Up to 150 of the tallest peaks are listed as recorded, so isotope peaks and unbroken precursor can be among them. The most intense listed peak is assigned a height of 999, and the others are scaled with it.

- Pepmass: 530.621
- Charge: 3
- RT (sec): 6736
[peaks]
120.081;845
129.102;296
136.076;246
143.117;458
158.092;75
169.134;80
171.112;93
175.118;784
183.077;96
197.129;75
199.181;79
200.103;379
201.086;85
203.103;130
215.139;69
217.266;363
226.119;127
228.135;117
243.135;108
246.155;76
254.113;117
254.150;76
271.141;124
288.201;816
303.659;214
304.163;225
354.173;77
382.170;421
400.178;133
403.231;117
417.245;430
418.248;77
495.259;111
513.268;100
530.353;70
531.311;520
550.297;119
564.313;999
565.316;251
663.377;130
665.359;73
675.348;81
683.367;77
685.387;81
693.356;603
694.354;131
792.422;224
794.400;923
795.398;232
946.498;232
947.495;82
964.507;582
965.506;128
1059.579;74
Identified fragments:
  120.081 immonium F
  143.117 internal-LG-CO
  158.092 y1-NH3+
  171.112 internal-LG
  175.118 y1+
  183.077 b2-H2O+
  197.129 internal-LT-H2O
  200.103 internal-AQ
  201.086 b2+
  215.139 internal-LT
  243.135 internal-LE
  254.113 b3-H2O+
  271.141 internal-AAQ
  304.163 y2+
  382.170 b4-H2O+
  400.178 b4+
  417.245 y3+
  418.248 y3+ 13C
  495.259 b5-H2O+
  513.268 b5+
  564.313 y4+
  565.316 y4+ 13C
  665.359 b7-H2O+
  675.348 y5-H2O+
  683.367 b7+
  693.356 y5+
  694.354 y5+ 13C
  794.400 y6+
  795.398 y6+ 13C
  946.498 y8-H2O+
  947.495 y8-H2O+ 13C
  964.507 y8+
  965.506 y8+ 13C
  1059.579 y9-H2O+
Best candidate: EAAQILGLTEFLER
Assignment confidence: confident, 99%
Mods: none; Matched intensity: 70%; Bond coverage: 11 of 13; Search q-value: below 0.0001; Protein's organism: Streptococcus mutans; Measured neutral mass: 1588.841 Da

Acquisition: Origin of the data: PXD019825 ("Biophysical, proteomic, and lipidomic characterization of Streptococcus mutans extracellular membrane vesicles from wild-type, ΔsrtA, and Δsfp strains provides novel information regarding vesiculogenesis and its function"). The sample is from Streptococcus mutans serotype C. The sample: material: cytoplasmic membrane; medium: Terleckyj defined medium; genotype: wild type. The digestion used trypsin. Data were collected on Q Exactive HF.